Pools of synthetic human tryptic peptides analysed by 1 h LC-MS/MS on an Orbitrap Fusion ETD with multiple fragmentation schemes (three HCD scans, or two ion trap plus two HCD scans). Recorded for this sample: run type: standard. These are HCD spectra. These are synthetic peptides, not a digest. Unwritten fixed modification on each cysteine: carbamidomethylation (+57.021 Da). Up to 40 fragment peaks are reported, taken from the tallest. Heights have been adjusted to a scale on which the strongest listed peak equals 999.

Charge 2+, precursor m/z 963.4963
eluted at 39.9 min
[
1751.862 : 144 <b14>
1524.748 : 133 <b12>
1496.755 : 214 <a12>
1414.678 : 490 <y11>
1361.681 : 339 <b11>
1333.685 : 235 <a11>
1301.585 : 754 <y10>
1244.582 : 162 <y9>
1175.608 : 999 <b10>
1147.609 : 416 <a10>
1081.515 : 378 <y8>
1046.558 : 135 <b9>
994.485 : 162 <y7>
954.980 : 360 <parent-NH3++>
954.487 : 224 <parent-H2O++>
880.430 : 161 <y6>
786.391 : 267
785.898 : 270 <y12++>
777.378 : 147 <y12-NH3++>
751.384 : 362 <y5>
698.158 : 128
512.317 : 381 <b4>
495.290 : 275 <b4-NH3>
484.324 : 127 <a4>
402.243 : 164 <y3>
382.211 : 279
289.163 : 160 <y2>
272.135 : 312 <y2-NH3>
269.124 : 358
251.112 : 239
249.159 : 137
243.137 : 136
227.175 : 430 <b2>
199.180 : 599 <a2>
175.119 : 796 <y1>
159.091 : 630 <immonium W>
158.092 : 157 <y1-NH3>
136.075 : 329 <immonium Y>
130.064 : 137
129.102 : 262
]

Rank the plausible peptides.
{"LLERIGYSNEWYLNR": 0.99}